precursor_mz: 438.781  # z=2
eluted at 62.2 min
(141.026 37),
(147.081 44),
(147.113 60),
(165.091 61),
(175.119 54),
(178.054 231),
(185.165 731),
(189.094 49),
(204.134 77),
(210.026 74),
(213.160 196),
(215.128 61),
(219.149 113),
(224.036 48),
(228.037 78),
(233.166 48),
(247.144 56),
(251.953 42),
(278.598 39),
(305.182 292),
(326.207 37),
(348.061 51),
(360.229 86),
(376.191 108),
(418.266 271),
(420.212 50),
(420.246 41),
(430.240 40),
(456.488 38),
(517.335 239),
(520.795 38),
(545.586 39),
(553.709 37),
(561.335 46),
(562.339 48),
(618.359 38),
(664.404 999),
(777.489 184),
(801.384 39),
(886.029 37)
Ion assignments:
- 147.11: y1
- 185.17: a2
- 204.13: y2
- 213.16: b2
- 219.15: int FV-CO
- 247.14: int FV
- 305.18: y3
- 360.23: b3
- 418.27: y4
- 517.34: y5
- 664.40: y6
- 777.49: y7
Top candidate: VLFVITGK - 99%
Mods: none | Chemical formula: C43H73N9O10 | Theoretical neutral mass: 875.5480 Da | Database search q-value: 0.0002 | Source protein: Phosphate-specific transport system accessory protein PhoU (phoU, A0A916KLM1) | Location: 205-212 | Observed mass: 875.547 Da

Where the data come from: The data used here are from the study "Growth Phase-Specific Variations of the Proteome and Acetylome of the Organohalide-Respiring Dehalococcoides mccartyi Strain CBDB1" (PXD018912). The sample was obtained from Dehalococcoides mccartyi CBDB1. The sample: strain: CBDB1; material: cells; medium: carbonate-buffered synthetic medium with acetate, hydrogen and 1,2,3-trichlorobenzene. Cleavage enzyme: trypsin.